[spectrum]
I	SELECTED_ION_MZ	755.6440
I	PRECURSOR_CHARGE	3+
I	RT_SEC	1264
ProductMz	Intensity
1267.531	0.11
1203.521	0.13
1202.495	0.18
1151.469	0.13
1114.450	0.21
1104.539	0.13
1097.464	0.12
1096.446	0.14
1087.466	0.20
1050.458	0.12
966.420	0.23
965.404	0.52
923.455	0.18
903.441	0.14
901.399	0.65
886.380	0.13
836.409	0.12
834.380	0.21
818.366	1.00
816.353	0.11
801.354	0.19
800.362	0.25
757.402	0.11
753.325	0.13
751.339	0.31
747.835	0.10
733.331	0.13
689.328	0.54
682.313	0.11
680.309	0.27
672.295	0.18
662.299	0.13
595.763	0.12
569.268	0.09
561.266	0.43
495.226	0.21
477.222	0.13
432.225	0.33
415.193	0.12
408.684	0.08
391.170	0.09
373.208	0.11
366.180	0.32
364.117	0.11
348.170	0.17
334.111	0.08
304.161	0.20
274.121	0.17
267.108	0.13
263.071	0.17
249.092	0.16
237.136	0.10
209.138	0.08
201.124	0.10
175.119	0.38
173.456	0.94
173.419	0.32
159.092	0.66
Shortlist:
1. EVHEGQATM[+15.9949]DWM[+15.9949]EQEQER	99%
Calculated monoisotopic mass: 2263.9110 Da
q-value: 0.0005
Protein: Elongation factor G (fusA, Q8R602)
Position in protein: 42-59
Precursor neutral mass: 2263.910 Da
Peak identities:
175.119  y1
304.161  y2
432.225  y3
561.266  y4
689.328  y5
818.366  y6
965.404  y7
1151.469  y8
366.180  b3
495.226  b4
680.309  b6
751.339  b7
1114.450  b10
415.193  y3-NH3
672.295  y5-NH3
800.362  y6-H2O
901.399  y7-CH4SO
348.170  b3-H2O
662.299  b6-H2O
733.331  b7-H2O
834.380  b8-H2O
1050.458  b10-CH4SO
1096.446  b10-H2O
201.124  a2
237.136  internal VH
249.092  internal TM[+15.9949]
263.071  internal M[+15.9949]D
267.108  internal HE
364.117  internal TM[+15.9949]D
159.092  Imm-W

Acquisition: Species of origin: Fusobacterium nucleatum subsp. nucleatum ATCC 23726. Conditions of this sample: strain: ATCC 23726. Peptides were generated by digestion with trypsin. Fragmentation: HCD; instrument: Orbitrap Fusion.